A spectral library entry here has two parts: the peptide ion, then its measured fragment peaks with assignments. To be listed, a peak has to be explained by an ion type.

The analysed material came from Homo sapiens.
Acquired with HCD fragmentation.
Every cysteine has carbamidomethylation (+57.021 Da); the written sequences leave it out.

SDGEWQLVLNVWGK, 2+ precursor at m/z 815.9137
129.103, 13 <y1-H2O> / 147.113, 12 <y1> / 159.092, 49 <imm(W)> / 187.072, 33 <int GE> / 203.066, 24 <b2> /
204.134, 47 <y2> / 228.134, 9 <int LN> / 260.088, 35 <b3> / 302.097, 11 <int DGE> / 315.145, 33 <int WQ> /
327.204, 17 <int VLN> / 361.136, 16 <a4> / 371.121, 18 <b4-H2O> / 373.151, 8 <int GEW> / 389.130, 46 <b4> /
390.214, 100 <y3> / 426.273, 9 <int VLNV> / 489.281, 25 <y4> / 547.216, 21 <a5> / 557.201, 15 <b5-H2O> /
575.209, 28 <b5> / 603.325, 48 <y5> / 685.261, 10 <b6-H2O> / 703.264, 15 <b6> / 716.410, 86 <y6> /
915.428, 10 <b8> / 928.562, 99 <y8> / 1039.592, 33 <y9-NH3> / 1056.623, 53 <y9> / 1242.698, 40 <y10>
Est. probability: 0.99